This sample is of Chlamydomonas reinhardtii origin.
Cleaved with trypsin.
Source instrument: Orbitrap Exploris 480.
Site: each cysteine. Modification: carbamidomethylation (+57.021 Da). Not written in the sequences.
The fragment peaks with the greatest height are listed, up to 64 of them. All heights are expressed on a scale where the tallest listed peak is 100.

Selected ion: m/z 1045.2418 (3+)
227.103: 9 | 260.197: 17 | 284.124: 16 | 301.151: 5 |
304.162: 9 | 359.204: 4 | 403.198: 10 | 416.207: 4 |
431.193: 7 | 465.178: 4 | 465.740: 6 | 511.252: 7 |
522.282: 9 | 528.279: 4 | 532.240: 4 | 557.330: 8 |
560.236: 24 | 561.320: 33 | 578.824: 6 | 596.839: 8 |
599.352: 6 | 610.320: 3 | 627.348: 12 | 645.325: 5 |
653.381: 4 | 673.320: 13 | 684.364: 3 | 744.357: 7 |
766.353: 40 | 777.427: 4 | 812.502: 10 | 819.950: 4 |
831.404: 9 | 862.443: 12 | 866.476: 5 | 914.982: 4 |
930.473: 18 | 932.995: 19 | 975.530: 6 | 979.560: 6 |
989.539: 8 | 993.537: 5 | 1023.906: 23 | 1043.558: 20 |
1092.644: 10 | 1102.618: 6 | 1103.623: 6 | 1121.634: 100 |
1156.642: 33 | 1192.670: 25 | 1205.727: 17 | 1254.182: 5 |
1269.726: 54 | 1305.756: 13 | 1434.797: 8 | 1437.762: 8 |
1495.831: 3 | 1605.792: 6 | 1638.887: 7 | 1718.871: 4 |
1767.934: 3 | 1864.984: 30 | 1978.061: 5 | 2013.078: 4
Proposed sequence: KGDLNVGM(+15.99)VLILPEGFELAPPDRVPAEIK (0.99)
PTMs: oxidation on M8 | Calculated monoisotopic mass: 3132.6893 Da | Intensity explained: 85% | Bonds covered: 18 of 28 | From protein: Cytochrome f (petA, P23577) | Protein positions: 97-125 | Protein's organism: Chlamydomonas reinhardtii | Order not shown by the fragments: K1-D3, L4-N5, G15-F16, P20-D22, R23-V24, P25-E27, I28-K29
Annotation:
1121.63  y10
1269.73  b12
561.32  y10 2+
1156.64  b11
1864.98  y17
1192.67  y11
560.24  PEGFE internal
1023.91  parent-CH4SO 3+
1043.56  b10
933.00  y17 2+
930.47  b9
260.20  y2
1205.73  b12-CH4SO
284.12  b3-NH3
1305.76  y12
673.32  PEGFEL internal
627.35  b6
1092.64  b11-CH4SO
812.50  y7
227.10  PE internal
522.28  b10 2+
831.40  b8
1434.80  y13
989.54  y18 2+
1437.76  b27 2+
557.33  y5
596.84  y11 2+
511.25  b5-NH3
431.19  PEGF internal
1638.89  y15
1103.62  y10-H2O
979.56  b10-CH4SO
465.74  b9 2+
578.82  b11 2+
1102.62  y20 2+
599.35  a6
1978.06  y18
301.15  b3
1254.18  y23 2+
866.48  b9-CH4SO
2013.08  b19
914.98  b17 2+
528.28  b5
416.21  b8 2+
653.38  y12 2+
819.95  y15 2+
684.36  b7
1767.93  y16
610.32  b6-NH3
1495.83  b14